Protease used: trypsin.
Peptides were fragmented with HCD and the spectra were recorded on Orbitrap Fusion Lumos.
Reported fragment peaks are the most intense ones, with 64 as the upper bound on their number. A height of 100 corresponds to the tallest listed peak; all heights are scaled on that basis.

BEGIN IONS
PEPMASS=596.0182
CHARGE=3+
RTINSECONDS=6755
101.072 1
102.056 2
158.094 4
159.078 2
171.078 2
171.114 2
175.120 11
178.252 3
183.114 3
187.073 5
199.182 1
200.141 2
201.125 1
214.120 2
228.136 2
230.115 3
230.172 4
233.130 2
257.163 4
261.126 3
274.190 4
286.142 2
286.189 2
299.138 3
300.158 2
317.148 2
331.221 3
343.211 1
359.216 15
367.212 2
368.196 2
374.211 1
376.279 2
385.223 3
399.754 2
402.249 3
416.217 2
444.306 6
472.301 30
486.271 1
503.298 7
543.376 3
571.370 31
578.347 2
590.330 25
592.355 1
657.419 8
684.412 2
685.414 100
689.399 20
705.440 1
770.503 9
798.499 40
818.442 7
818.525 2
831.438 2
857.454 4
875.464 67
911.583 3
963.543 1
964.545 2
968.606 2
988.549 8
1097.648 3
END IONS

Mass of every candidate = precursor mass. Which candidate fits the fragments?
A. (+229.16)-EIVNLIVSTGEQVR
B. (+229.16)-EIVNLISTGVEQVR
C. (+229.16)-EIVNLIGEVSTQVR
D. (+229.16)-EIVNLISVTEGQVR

Which one? C, (+229.16)-EIVNLIGEVSTQVR. b and y ion matches: 11 for A, 11 for B, 17 for C and 11 for D.

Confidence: confident, 99%
Assigned peaks: imm Q at 101.072, imm E at 102.056, y(1)-NH3 at 158.094, internal GE-CO at 159.078, internal IG at 171.114, y(1) at 175.120, internal GE at 187.073, internal NL-CO at 200.141, internal VN at 214.120, internal NL at 228.136, internal TQ at 230.115, tag ion at 230.172, y(2)-NH3 at 257.163, y(2) at 274.190, internal GEV at 286.142, internal STQ-H2O at 299.138, internal IGE at 300.158, internal STQ at 317.148, a(1) at 331.221, b(1) at 359.216, y(3)-NH3 at 385.223, y(3) at 402.249, internal VSTQ at 416.217, a(2) at 444.306, b(2) at 472.301, y(4)-NH3 at 486.271, y(4) at 503.298, a(3) at 543.376, b(3) at 571.370, y(5) at 590.330, a(4) at 657.419, b(4) at 685.414, y(6) at 689.399, a(5) at 770.503, b(5) at 798.499, y(7) at 818.442, y(8)-H2O at 857.454, y(8) at 875.464, b(6) at 911.583, b(7) at 968.606, y(9) at 988.549, b(8) at 1097.648